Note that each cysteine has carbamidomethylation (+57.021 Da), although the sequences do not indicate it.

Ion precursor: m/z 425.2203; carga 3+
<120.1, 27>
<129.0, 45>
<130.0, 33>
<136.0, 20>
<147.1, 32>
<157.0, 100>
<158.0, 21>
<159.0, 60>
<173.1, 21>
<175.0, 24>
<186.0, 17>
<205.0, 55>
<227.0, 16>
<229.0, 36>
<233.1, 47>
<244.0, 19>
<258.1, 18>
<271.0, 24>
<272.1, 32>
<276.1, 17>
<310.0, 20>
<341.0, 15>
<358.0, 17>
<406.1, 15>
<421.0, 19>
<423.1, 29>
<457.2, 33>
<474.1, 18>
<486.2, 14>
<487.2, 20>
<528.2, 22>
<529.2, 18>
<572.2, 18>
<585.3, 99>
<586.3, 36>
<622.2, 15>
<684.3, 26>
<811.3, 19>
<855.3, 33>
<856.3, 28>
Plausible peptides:
1. TMWGNVGAGKPR	99%
Modifications: none | Monoisotopic mass: 1272.6397 Da | Intensity explained: 53% | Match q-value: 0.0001 | Protein's organism: Trichodesmium erythraeum | Neutral mass: 1272.639 Da | Order not fixed by the main ion series: T1-M2, G4-N5, G9-K10
Annotated peaks:
ion	m/z
y_1-H2O	157.0
y_6	585.3
W immonium	159.0
a_2	205.0
b_2	233.1
y_7+++ or y_4++	229.0
y_6 isotope	586.3
y_4	457.2
y_9	855.3
y_2	272.1
y_7	684.3
y_1	175.0
y_5	528.2
b_5-H2O	572.2

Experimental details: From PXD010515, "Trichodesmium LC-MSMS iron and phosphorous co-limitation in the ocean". Taxon: Trichodesmium erythraeum IMS101. Digestion enzyme: trypsin. Instrument used: Orbitrap Fusion. Low-resolution MS/MS; allow 0.5 m/z on fragment masses.